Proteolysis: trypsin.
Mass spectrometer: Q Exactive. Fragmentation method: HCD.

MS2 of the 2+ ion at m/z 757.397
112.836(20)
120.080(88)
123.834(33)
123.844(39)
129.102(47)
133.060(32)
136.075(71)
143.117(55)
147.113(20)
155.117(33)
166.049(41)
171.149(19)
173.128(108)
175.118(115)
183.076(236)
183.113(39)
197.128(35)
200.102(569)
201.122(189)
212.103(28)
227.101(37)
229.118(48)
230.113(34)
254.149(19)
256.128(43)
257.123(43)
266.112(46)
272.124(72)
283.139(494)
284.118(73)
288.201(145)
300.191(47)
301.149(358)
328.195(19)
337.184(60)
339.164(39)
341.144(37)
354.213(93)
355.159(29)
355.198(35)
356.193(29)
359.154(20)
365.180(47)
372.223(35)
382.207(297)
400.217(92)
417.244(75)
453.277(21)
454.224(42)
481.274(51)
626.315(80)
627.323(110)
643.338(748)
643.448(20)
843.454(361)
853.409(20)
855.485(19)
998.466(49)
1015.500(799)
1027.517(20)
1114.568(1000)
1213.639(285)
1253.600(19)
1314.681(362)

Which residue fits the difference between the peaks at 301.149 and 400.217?
With a residue mass of 99.068, valine (V) matches the gap of 99.068.

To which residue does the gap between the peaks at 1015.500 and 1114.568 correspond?
A difference of 99.068 is observed; it matches valine (V), residue mass 99.068.

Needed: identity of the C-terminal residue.
Arginine, symbol R.

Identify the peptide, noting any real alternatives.
AQTVVD[+57.0215]SLPEELR (0.90)

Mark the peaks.
mz,ion
173.128,int TV-CO
175.118,y1
183.076,b2-NH3
183.113,int TV-H2O
200.102,b2
201.122,int TV
212.103,int QT-H2O
227.101,int PE
230.113,int QT
272.124,int VD[+57.0215]
283.139,b3-H2O
288.201,y2
300.191,int TVV
301.149,b3
341.144,int VD[+57.0215]S-H2O
359.154,int VD[+57.0215]S
372.223,a4
382.207,b4-H2O
400.217,b4
417.244,y3
481.274,b5-H2O
626.315,y5-NH3
643.338,y5
843.454,y7
998.466,y8-NH3
1015.500,y8
1114.568,y9
1213.639,y10
1314.681,y11

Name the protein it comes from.
Protein disulfide-isomerase 1 (pdi1, Q86IA3, Dictyostelium discoideum), residues 294 to 306.

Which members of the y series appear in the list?
y1, y2, y3, y5, y7, y8, y9, y10 and y11.

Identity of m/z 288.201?
m/z 288.201 is y2: the last 2 residues (LR), charge 1+.

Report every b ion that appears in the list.
b2, b3 and b4.